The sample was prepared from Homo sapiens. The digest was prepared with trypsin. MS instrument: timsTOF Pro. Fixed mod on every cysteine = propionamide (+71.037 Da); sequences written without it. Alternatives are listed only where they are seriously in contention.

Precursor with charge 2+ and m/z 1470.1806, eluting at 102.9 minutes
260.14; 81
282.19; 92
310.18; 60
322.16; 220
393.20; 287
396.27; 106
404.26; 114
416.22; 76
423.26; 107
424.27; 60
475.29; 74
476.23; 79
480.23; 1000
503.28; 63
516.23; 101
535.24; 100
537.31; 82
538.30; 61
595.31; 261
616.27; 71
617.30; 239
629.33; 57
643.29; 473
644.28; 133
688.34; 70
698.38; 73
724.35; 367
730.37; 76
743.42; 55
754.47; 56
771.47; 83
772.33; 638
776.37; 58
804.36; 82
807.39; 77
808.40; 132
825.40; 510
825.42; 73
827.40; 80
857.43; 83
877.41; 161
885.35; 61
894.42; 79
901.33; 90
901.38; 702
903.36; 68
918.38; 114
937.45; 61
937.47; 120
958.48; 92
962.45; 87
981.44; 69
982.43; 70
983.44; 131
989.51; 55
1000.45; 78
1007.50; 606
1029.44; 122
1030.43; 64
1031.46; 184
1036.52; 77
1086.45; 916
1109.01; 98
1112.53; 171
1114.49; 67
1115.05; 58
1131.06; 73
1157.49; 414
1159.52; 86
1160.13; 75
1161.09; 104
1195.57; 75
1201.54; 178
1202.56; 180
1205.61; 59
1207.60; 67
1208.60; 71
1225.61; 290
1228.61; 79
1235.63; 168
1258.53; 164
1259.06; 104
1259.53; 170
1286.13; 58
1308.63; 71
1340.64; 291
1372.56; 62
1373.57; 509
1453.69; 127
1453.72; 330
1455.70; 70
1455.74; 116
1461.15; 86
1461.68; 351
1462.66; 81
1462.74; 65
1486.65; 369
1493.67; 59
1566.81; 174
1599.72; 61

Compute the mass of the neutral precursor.
The neutral mass is 2938.347 Da, from (m/z − 1.00728) × 2.

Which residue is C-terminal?
Arginine, symbol R.

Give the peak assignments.
322.16	y2
393.20	y3
480.23	y4
643.29	y5
772.33	y6
901.38	y7
1029.44	y8
1086.45	y9
1157.49	y10
1258.53	y11
1373.57	y12
1486.65	y13
1599.72	y14
1201.54	y21^2
1259.06	y22^2
310.18	b3
423.26	b4
538.30	b5
595.31	b6
724.35	b7
825.40	b8
1112.53	b10
1225.61	b11
1340.64	b12
1453.72	b13
1566.81	b14
416.22	y4-CH4SO
962.45	y17-NH3^2
807.39	b8-H2O
981.44	b9-H2O
982.43	b9-NH3
1207.60	b11-H2O
1208.60	b11-NH3
282.19	a3
1461.68	parent-NH3^2
1259.53	y11 M+1

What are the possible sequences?
1. (-17.03)-QVVIDGETCLLDILDTAGQEEYSAM(+15.99)R (99%)

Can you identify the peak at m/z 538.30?
m/z 538.30 is due to b5, that is, the first 5 residues (QVVID), charge 1+.

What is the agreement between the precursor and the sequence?
The mass error is -3.7 ppm, as the calculated m/z is 1470.1861.

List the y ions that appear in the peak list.
y2, y3, y4, y5, y6, y7, y8, y9, y10, y11, y12, y13, y14, y21 and y22.

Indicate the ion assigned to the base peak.
The peak at m/z 480.23 is assigned to y4, which represents the last 4 residues (SAMR), charge 1+.